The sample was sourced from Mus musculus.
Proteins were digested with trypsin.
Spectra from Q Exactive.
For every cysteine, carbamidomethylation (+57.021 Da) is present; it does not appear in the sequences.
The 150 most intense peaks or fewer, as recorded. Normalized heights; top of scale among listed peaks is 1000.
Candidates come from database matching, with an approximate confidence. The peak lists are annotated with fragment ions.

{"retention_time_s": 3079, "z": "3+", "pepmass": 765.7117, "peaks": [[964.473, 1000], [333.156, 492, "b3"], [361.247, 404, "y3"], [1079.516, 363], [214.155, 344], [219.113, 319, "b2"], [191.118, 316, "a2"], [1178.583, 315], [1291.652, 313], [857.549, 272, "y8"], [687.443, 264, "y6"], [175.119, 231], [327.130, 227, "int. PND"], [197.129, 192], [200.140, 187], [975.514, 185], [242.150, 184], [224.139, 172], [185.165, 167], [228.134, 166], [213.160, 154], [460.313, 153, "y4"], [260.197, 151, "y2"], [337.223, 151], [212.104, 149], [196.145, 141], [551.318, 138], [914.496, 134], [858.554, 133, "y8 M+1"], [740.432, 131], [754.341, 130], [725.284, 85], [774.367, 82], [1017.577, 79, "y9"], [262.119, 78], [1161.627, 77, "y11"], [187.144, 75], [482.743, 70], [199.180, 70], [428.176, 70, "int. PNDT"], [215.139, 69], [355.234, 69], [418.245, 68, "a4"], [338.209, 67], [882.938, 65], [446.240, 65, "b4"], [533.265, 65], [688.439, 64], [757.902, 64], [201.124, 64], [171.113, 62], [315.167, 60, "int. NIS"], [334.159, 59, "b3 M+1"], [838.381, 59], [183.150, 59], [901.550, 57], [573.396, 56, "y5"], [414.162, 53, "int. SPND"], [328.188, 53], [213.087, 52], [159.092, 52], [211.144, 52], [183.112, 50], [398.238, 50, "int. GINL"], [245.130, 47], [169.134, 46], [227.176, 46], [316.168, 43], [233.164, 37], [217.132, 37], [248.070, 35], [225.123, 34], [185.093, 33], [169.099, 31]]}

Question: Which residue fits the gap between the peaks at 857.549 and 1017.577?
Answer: Between the peaks lies a gap of 160.028, matching cysteine (C) with carbamidomethylation, for which the residue mass is 160.031.

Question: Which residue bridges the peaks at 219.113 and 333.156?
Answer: Observed 114.043, residue mass 114.043, matched to asparagine (N).

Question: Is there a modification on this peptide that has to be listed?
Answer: No reportable modification.

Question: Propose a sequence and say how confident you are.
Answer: AFNISPNDTSSGSCGINLVTLK (confidence 90%)

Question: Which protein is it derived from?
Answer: Lysosome-associated membrane glycoprotein 1 (Lamp1, P11438), residues 246 to 267.

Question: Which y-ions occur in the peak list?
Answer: y2, y3, y4, y5, y6, y8, y9 and y11.

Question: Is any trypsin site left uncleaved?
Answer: Missed sites: 0.